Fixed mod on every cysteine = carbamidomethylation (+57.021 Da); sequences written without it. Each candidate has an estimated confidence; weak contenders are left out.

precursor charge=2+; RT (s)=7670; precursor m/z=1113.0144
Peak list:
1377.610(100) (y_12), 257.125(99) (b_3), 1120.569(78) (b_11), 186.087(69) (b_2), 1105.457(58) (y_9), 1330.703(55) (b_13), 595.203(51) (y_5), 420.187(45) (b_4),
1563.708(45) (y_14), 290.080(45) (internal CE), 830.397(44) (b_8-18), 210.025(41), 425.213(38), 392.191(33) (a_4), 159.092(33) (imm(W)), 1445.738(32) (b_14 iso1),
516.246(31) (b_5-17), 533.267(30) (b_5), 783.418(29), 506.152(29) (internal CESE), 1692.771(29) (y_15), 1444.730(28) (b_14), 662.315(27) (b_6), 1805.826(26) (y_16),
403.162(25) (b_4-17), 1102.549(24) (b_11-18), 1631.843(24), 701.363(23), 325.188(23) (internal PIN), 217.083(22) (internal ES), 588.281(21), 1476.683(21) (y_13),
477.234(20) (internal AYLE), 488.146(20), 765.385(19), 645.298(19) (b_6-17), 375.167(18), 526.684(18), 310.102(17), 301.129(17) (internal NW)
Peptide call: ANAYLESVGKSPINWCESEA
ID confidence: 99%
Modifications: only the fixed ones | Theoretical neutral mass: 2224.0106 Da | Mass error: +1.6 ppm | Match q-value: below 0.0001 | Taxon: Staphylococcus aureus | Residues the ladder does not order: A1-N2, G9-S11, P12-I13, C16-A20

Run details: The sample comes from Staphylococcus aureus. Digest: trypsin.